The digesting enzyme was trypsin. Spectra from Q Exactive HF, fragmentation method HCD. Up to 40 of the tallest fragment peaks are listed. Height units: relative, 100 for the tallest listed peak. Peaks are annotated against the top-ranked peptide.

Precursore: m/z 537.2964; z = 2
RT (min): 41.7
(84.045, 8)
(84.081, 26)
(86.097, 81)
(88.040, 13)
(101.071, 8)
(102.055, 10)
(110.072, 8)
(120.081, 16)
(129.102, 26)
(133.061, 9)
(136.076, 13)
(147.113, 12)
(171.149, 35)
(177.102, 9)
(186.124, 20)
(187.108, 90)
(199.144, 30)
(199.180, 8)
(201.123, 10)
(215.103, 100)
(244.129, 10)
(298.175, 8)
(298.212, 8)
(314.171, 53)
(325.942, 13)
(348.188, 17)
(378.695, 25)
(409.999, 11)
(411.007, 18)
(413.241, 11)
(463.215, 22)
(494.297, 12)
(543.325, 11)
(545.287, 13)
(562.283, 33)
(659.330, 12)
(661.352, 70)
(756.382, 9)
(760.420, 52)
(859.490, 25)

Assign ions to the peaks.
147.113 -> y1, 348.188 -> y3, 463.215 -> y4, 562.283 -> y5, 661.352 -> y6, 760.420 -> y7, 859.490 -> y8, 215.103 -> b2, 314.171 -> b3, 413.241 -> b4, 129.102 -> y1-H2O, 494.297 -> b5-H2O, 88.040 -> a1, 187.108 -> a2, 171.149 -> internal VV-CO, 199.144 -> internal VV, 298.212 -> internal VVV, 84.081 -> imm K-NH3

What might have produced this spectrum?
DVVVVVDNSK
How sure: 0.99

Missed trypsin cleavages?
No site was missed.

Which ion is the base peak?
The peak at m/z 215.103 is b2: the first 2 residues (DV), charge 1+.